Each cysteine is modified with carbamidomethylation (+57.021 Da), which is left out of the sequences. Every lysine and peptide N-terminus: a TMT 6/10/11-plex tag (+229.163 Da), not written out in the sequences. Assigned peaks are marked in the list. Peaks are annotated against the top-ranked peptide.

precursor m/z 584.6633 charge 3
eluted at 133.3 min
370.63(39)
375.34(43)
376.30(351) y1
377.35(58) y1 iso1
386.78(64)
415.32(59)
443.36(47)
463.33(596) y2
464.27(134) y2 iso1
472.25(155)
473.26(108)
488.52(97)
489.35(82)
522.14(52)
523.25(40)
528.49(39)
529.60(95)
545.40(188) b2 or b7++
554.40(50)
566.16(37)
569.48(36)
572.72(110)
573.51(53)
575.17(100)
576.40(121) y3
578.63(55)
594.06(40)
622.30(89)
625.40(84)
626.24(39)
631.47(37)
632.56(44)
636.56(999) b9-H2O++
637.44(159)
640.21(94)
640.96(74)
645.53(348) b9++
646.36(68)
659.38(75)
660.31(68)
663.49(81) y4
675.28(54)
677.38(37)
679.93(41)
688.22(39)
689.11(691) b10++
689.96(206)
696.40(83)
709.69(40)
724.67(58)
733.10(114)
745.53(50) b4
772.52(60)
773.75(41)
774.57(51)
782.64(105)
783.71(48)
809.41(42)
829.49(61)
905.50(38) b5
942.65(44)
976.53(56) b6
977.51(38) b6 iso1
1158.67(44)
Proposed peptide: WETVCALSISK - 0.99
Formula: C73[13C]8H132N16[15N]2O22S | Calculated mass: 1750.9693 Da | Precursor error: -0.7 ppm | Bonds covered: 7 of 10 | Observed mass: 1750.968 Da | Order not shown by the fragments: W1-V4

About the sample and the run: The sample is from Homo sapiens. Proximity-labeling proteomics compared the interaction partners of the closely related G protein subunits Gαi1 and Gαi2 to explain why Gαi1 engages targets such as PDZ-RhoGEF more strongly. Labeled proteins were digested on bead, multiplexed with TMT 11-plex and fractionated, so each run mixes all conditions. The protease here was trypsin. Fragmentation by CID; spectra measured on Orbitrap Fusion. Fragment tolerance: 0.5 m/z.